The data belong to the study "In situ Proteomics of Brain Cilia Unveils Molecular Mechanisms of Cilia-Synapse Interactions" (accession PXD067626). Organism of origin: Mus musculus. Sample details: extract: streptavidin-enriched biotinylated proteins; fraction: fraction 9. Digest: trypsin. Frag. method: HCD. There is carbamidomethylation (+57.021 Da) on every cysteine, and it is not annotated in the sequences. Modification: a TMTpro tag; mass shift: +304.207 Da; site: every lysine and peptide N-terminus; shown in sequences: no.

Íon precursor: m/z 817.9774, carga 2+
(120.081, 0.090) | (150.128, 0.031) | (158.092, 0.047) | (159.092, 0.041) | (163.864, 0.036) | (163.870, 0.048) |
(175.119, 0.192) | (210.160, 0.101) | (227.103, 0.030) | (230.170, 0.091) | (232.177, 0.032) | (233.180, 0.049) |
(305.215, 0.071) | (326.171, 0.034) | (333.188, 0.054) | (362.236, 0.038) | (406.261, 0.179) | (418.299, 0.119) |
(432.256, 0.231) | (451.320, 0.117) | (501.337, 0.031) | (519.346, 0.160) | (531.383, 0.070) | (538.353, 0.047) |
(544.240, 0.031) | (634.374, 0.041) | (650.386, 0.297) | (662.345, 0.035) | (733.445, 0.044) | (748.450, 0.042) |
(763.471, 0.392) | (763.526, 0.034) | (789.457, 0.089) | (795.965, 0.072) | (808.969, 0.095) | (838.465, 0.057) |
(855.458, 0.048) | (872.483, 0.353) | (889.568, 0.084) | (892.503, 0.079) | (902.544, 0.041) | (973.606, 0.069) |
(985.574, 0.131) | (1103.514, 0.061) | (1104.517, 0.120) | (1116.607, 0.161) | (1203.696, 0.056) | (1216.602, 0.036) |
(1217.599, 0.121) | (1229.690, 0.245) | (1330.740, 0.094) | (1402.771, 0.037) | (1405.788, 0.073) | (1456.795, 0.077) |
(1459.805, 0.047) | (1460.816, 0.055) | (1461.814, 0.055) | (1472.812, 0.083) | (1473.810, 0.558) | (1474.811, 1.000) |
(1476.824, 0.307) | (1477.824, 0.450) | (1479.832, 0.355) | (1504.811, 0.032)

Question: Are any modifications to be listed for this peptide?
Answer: No modification to report.

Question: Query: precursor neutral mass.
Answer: The neutral mass is 1633.940 Da, from (m/z − 1.00728) × 2.

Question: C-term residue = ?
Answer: Arginine [R].

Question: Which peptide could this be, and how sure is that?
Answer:
#1 TLMLPLTEGSLR: 0.99

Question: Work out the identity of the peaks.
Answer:
m/z 175.119: y1
m/z 432.256: y4
m/z 662.345: y6
m/z 872.483: y8
m/z 985.574: y9
m/z 1116.607: y10
m/z 1229.690: y11
m/z 406.261: b1
m/z 519.346: b2
m/z 650.386: b3
m/z 763.471: b4
m/z 973.606: b6
m/z 1203.696: b8
m/z 158.092: y1-NH3
m/z 855.458: y8-NH3
m/z 501.337: b2-H2O
m/z 808.969: precursor-H2O^2
m/z 305.215: intact tag

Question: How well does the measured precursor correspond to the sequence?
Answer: The m/z should be 817.9772 in theory, so the error is +0.3 ppm.

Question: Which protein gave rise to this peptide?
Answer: Mitoguardin 2 (Miga2, Q8BK03), residues 267 to 278.

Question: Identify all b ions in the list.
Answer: b1, b2, b3, b4, b6 and b8.

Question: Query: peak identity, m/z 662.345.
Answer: m/z 662.345 is y6: the last 6 residues (TEGSLR), charge 1+.